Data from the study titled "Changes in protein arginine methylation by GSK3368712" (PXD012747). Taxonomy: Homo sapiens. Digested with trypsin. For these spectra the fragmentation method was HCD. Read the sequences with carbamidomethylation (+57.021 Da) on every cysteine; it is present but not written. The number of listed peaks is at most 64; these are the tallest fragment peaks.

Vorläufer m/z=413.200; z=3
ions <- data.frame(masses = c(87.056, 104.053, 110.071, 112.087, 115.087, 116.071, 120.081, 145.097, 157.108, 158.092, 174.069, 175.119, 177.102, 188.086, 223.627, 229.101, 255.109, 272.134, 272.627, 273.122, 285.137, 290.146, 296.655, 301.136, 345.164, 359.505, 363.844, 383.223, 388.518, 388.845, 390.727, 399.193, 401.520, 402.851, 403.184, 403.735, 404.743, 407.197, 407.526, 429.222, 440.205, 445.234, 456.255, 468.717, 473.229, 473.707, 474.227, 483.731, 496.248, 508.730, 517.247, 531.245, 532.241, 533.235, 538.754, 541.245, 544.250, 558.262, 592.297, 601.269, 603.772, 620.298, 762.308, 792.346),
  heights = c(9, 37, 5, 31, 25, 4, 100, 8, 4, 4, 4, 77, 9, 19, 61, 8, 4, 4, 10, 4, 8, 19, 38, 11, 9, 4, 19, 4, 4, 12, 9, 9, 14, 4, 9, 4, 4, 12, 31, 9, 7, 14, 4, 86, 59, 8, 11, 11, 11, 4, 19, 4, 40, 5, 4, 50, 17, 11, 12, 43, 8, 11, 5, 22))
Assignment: MR[Methyl]GGGFGDRDR, 0.99
Elemental formula: C49H80N20O16S
Theoretical neutral mass: 1236.5782 Da
Bonds covered: 7 of 10
Fragment assignments: 120.081 imm F, 468.717 y9(2+), 175.119 y1, 223.627 y3(2+), 473.229 b5, 601.269 y5-NH3, 532.241 b10(2+), 104.053 imm M, 407.526 parent-NH3(3+), 112.087 imm R-NH3, 792.346 b8, 290.146 y2, 544.250 y4-NH3, 445.234 a5, 407.197 parent-H2O(3+), 620.298 b6, 301.136 y5-NH3(2+), 272.627 y4-NH3(2+), 429.222 y3-NH3, 403.184 y7-NH3(2+), 285.137 b2-NH3, 440.205 y8(2+), 272.134 y2-H2O, 157.108 y1-H2O, 273.122 y2-NH3, 158.092 y1-NH3